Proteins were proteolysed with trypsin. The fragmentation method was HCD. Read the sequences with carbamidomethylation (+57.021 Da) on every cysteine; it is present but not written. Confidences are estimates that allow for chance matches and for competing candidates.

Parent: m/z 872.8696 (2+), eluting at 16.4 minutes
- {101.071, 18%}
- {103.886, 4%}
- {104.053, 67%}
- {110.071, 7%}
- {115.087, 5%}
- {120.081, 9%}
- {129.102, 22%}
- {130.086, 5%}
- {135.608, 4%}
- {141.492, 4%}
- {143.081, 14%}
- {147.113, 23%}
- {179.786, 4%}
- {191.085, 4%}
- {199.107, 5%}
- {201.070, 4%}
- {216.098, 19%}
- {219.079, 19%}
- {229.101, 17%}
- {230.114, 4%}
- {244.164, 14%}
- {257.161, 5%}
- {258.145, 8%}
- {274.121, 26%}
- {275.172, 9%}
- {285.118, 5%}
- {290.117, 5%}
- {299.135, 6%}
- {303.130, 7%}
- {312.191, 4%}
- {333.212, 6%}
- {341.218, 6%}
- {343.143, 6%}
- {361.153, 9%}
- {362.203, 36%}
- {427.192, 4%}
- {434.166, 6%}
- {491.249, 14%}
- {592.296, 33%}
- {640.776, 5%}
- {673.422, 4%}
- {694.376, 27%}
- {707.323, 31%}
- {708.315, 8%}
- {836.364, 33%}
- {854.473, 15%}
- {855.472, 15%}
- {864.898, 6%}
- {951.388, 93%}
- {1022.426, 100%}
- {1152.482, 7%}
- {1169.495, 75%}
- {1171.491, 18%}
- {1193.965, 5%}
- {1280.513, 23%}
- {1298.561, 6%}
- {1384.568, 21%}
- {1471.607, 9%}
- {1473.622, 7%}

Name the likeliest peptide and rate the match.
AAMSSQFAN[Deamidated]EDTESQK
Reliability: secure
Alternative assignments: nothing close

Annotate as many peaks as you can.
imm Q 101.071 | imm M 104.053 | a2 115.087 | imm F 120.081 | y1-H2O 129.102 | y1-NH3 130.086 | b2 143.081 | y1 147.113 | MS-CO internal 191.085 | MS-H2O internal 201.070 | SQ internal 216.098 | MS internal 219.079 | y2-H2O 257.161 | y2-NH3 258.145 | b3 274.121 | y2 275.172 | SSQ-H2O internal 285.118 | AMS internal 290.117 | SSQ internal 303.130 | b4-H2O 343.143 | b4 361.153 | y3 362.203 | y4 491.249 | y5 592.296 | y11-NH3²⁺ 640.776 | y6 707.323 | y7 836.364 | y8 951.388 | y9 1022.426 | y10-NH3 1152.482 | y10 1169.495 | y11-NH3 1280.513 | y12 1384.568 | y13 1471.607

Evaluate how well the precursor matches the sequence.
Taking 872.8702 as the calculated m/z, the error equals -0.6 ppm.

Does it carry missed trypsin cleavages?
There are none.

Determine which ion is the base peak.
The signal at m/z 1022.426 is annotated y9: the last 9 residues (ANEDTESQK), charge 1+.